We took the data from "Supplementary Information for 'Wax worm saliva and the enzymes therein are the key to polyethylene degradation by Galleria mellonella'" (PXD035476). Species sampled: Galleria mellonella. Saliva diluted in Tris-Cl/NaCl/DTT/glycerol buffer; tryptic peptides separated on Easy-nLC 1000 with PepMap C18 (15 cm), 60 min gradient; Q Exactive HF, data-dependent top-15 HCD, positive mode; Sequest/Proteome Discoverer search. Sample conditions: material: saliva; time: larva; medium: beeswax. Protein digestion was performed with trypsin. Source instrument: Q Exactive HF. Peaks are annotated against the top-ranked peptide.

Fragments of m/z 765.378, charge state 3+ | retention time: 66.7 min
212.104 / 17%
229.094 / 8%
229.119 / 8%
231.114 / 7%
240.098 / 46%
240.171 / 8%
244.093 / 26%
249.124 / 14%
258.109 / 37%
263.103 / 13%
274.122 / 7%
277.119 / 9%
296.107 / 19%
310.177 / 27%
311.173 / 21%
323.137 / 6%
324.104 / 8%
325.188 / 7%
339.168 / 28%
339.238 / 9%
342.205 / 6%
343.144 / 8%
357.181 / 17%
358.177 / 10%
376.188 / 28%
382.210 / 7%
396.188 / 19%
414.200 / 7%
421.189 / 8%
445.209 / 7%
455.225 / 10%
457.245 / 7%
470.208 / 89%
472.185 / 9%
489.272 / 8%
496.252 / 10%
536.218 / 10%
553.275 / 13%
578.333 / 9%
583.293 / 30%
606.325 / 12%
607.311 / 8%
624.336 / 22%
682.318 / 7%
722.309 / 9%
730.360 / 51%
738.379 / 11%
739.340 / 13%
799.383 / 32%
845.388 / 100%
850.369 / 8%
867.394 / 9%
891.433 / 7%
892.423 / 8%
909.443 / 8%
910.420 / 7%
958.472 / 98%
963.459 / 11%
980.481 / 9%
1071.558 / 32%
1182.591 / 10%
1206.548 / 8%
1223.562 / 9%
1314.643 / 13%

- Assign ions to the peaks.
  * 845.388 = y6
* 958.472 = y7
* 470.208 = y3
* 730.360 = y5
* 240.098 = b2-H2O
* 258.109 = b2
* 1071.558 = y8
* 583.293 = y4
* 339.168 = b3-H2O
* 376.188 = int(IDF)
* 310.177 = y2
* 244.093 = int(DQ)
* 624.336 = b6
* 396.188 = b4-H2O
* 296.107 = int(C[+57.0215]Y-CO)
* 357.181 = b3
* 263.103 = int(DF)
* 1314.643 = y10
* 606.325 = b6-H2O
* 738.379 = b7
* 963.459 = b10-NH3
* 536.218 = int(DFIC[+57.0215])
* 496.252 = int(PINNG)
* 1182.591 = y9-NH3
* 1223.562 = b12
* 980.481 = b10
* 909.443 = b9
* 229.094 = int(NN)
* 607.311 = b6-NH3
* 1206.548 = b12-NH3
* 324.104 = int(C[+57.0215]Y)
* 421.189 = int(FIC[+57.0215])
* 229.119 = int(ID)
* 489.272 = int(LIDF)
* 414.200 = b4
* 382.210 = int(QVGP)
* 325.188 = int(PIN)
* 891.433 = b9-H2O
* 274.122 = int(IC[+57.0215])
* 342.205 = int(LID)

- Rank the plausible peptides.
  EQVGPINNGADQLIDFIC[+57.0215]YK
Confidence: 99%
Close rivals: none in contention

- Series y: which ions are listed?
  y2, y3, y4, y5, y6, y7, y8 and y10.

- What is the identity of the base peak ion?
  m/z 845.388 is assigned as y6, that is, the last 6 residues (DFICYK), charge 1+.

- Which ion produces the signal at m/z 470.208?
  Assignment for m/z 470.208: y3, i.e. the last 3 residues (CYK), charge 1+.